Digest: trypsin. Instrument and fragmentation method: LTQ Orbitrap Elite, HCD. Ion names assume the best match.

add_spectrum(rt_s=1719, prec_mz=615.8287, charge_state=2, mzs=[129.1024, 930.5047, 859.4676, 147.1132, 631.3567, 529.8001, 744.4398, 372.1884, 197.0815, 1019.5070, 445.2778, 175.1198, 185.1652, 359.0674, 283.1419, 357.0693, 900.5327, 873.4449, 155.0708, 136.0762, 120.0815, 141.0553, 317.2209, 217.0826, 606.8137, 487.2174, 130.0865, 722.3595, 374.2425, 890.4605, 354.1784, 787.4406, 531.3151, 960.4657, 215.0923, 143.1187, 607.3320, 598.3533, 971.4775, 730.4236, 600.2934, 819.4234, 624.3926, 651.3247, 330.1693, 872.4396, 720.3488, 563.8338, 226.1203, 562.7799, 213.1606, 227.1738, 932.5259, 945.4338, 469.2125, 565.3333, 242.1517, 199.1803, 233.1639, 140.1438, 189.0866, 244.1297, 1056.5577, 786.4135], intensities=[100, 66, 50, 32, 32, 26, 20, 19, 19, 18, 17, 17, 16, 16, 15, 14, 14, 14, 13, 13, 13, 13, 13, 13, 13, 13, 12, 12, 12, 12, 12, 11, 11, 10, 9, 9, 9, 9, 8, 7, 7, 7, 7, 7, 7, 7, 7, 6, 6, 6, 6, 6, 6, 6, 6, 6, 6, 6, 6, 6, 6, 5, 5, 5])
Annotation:
  147.1132 y1+
  317.2209 y3+
  374.2425 y4+
  445.2778 y5+
  631.3567 y6+
  744.4398 y7+
  859.4676 y8+
  930.5047 y9+
  529.8001 y10++
  372.1884 b4+
  487.2174 b5+
  600.2934 b6+
  129.1024 y1-H2O+
  130.0865 y1-NH3+
  283.1419 b3-H2O+
  354.1784 b4-H2O+
  469.2125 b5-H2O+
  606.8137 precursor-H2O++
  244.1297 internal DK
Plausible peptides: {"GDKADIWAGGLK": 0.99}
PTMs: none | Theoretical neutral mass: 1229.6404 Da | Bonds covered: 9 of 11 | Observed mass: 1229.643 Da | Residues whose order the peaks leave open: G1-D2, G10-L11